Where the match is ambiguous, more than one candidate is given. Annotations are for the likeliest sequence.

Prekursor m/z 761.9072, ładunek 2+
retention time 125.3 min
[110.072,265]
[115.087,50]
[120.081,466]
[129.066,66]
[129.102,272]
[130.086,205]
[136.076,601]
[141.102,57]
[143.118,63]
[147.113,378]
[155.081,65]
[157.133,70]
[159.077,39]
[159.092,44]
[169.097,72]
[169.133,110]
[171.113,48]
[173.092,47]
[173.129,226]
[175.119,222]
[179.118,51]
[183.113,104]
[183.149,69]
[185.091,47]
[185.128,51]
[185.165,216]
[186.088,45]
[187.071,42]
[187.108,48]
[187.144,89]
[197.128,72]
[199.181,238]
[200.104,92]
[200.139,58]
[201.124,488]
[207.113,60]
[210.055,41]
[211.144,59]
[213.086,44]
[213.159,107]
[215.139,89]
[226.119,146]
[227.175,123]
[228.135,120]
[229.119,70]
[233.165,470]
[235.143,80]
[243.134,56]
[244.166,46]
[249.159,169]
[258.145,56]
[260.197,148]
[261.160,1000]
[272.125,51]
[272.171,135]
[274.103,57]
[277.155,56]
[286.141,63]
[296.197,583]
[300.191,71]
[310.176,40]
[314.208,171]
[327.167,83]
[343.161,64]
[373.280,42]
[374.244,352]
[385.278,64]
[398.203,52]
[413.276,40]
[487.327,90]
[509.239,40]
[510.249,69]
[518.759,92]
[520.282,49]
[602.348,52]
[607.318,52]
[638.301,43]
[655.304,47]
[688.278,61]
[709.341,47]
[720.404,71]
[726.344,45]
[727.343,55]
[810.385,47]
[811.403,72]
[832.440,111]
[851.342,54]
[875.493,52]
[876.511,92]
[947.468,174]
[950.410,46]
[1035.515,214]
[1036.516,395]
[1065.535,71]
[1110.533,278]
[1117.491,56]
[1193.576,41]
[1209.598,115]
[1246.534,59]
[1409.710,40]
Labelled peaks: y1 +K = 147.113, y2 +I = 260.197, y3 +L = 373.280, y4 +N = 487.327, y5 +D = 602.348, y7 +TE = 832.440, y8 +D = 947.468, y9 +Y = 1110.533, y10 +V = 1209.598, y12 +SI = 1409.710, b2 +LS = 201.124, b3 +I = 314.208, b4 +V = 413.276, y1-H2O = 129.102, y1-NH3 = 130.086, b2-H2O = 183.113, b3-H2O = 296.197, a2 = 173.129, a4 = 385.278, internal SIV = 300.191, internal DNL = 343.161, immonium Y = 136.076
Sequences that fit:
#1 LSIVYDTEDNLIK (confidence 0.99)
Modified residues: none
Chemical formula: C68H111N15O24
Backbone bonds with an ion: 11 of 12
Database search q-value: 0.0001
Protein's organism: Caenorhabditis elegans

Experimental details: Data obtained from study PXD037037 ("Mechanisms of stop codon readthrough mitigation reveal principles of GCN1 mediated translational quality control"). Organisms in this study: Caenorhabditis elegans and Homo sapiens. Peptides were produced with trypsin as the protease. Setup: Q Exactive HF, HCD.